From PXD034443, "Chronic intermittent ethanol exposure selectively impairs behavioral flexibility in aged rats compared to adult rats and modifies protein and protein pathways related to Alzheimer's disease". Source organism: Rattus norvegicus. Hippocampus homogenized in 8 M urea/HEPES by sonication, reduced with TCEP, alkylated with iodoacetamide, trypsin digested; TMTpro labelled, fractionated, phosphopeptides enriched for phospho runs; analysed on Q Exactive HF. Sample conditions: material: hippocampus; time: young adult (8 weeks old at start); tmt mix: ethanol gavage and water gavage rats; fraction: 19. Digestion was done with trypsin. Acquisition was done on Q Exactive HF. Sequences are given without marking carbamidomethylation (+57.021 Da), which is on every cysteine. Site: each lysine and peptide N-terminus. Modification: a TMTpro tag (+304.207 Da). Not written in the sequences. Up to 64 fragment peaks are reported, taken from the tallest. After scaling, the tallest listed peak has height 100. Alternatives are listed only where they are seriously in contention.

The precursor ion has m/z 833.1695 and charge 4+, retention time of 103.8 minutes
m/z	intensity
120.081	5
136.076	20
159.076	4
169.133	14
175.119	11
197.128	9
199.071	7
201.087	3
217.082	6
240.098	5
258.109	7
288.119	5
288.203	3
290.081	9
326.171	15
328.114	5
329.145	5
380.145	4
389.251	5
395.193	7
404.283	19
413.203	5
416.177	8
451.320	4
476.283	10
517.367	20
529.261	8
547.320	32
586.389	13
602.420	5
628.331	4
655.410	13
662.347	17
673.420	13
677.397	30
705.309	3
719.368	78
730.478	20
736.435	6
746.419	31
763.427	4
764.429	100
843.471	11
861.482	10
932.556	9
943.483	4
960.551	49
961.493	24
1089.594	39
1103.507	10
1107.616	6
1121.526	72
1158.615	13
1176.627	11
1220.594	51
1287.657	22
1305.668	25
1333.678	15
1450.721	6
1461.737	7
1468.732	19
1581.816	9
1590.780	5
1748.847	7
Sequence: VLCSPVESEYISAEQIVCEIGDASTLR
Assignment confidence: 99%
Mods: only the fixed ones; Monoisotopic mass: 3328.6491 Da; Precursor mass error: -0.1 ppm; Intensity explained: 89%; Backbone bonds with an ion: 24 of 26; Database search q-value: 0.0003; Organism: Rattus norvegicus; Neutral mass: 3328.649 Da
Ions assigned:
| m/z | ion |
|---|---|
| 136.08 | immonium Y |
| 159.08 | int(SA) |
| 169.13 | int(PV-CO) |
| 175.12 | y(1) |
| 197.13 | int(PV) |
| 199.07 | int(ES-H2O) |
| 201.09 | int(AE) |
| 217.08 | int(ES) |
| 240.10 | int(EQ-H2O) |
| 258.11 | int(EQ) |
| 288.12 | int(SAE) |
| 288.20 | y(2) |
| 290.08 | int(CE) |
| 326.17 | int(PVE) |
| 329.15 | int(AEQ) |
| 380.15 | int(SEY) |
| 389.25 | y(3) |
| 404.28 | b(1) |
| 413.20 | int(SPVE) |
| 416.18 | int(SAEQ) |
| 476.28 | y(4) |
| 517.37 | b(2) |
| 547.32 | y(5) |
| 662.35 | y(6) |
| 677.40 | b(3) |
| 705.31 | int(PVESEY) |
| 719.37 | y(7) |
| 736.44 | a(4) |
| 746.42 | b(4)-H2O |
| 764.43 | b(4) |
| 843.47 | b(5)-H2O |
| 861.48 | b(5) |
| 932.56 | a(6) |
| 943.48 | y(9)-H2O |
| 960.55 | b(6) |
| 961.49 | y(9) |
| 1089.59 | b(7) |
| 1103.51 | y(10)-H2O |
| 1121.53 | y(10) |
| 1158.62 | b(8)-H2O |
| 1176.63 | b(8) |
| 1220.59 | y(11) |
| 1287.66 | b(9)-H2O |
| 1305.67 | b(9) |
| 1333.68 | y(12) |
| 1450.72 | b(10)-H2O |
| 1461.74 | y(13) |
| 1468.73 | b(10) |
| 1581.82 | b(11) |
| 1590.78 | y(14) |
| 1748.85 | y(16) |